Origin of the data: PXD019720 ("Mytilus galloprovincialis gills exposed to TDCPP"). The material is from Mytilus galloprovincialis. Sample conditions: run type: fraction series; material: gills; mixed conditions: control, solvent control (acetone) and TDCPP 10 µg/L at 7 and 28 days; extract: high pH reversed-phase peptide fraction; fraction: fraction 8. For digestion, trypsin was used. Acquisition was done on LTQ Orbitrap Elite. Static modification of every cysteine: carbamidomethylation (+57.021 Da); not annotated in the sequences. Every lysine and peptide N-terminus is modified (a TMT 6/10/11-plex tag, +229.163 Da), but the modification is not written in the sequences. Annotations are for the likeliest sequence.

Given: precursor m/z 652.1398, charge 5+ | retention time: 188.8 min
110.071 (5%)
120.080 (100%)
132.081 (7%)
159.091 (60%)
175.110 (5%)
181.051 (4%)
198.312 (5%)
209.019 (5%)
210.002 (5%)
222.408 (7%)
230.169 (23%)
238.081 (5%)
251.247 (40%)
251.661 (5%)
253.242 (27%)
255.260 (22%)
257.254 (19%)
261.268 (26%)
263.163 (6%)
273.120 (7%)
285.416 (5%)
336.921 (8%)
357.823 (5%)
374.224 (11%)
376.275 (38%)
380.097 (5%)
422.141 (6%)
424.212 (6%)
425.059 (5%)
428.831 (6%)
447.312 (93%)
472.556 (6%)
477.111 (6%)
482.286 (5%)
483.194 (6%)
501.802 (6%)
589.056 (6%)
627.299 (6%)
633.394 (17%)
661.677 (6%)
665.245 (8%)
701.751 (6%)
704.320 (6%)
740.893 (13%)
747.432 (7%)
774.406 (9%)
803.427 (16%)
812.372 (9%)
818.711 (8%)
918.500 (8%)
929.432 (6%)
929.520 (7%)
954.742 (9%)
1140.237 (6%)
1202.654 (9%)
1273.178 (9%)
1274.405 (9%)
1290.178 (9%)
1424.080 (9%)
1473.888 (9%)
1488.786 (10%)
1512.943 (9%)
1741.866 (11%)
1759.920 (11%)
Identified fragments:
mz,ion
120.080,imm. F
159.091,imm. W
230.169,intact tag
273.120,int GQS
374.224,b2
376.275,y1
447.312,y2
633.394,y3
747.432,y4
803.427,b6
918.500,y6
1202.654,b9-NH3
Proposed sequence: SGPFGQLFRPDNFVFGQSGAGNNWAK (45%); else SGPFGQIFRPDNFVFGQSGAGNNWAK (45%)
Measured neutral mass: 3255.663 Da